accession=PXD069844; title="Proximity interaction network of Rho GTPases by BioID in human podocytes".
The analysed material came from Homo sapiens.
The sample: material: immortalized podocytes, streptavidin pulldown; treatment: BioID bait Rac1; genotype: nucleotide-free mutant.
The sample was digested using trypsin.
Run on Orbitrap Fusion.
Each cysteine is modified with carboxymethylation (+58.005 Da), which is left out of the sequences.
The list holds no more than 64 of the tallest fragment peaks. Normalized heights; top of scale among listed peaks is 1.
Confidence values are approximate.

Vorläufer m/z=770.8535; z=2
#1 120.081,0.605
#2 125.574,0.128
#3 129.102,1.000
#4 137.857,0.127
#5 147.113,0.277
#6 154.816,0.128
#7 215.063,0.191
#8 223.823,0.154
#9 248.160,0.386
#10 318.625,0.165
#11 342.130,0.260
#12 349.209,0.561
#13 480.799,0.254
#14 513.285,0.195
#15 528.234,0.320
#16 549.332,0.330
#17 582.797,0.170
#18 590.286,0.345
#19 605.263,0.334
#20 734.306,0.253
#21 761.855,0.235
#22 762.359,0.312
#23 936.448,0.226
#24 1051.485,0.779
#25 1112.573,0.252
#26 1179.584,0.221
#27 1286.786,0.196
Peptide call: (+27.99)-GEFKDEEETVTTK
Estimated confidence: 0.90
Runners-up: none
Chemical formula: C65H101N15O28
Mass error: -1.0 ppm
Protein match: Clathrin interactor 1 (CLINT1, Q14677)
Protein positions: 248-260
Marked peaks: 147.113 -> y1, 248.160 -> y2, 349.209 -> y3, 549.332 -> y5, 936.448 -> y8, 1051.485 -> y9, 1179.584 -> y10, 590.286 -> y10++, 215.063 -> b2, 605.263 -> b5, 734.306 -> b6, 129.102 -> y1-H2O, 761.855 -> parent-H2O++, 120.081 -> immonium F, 762.359 -> parent-H2O++ iso1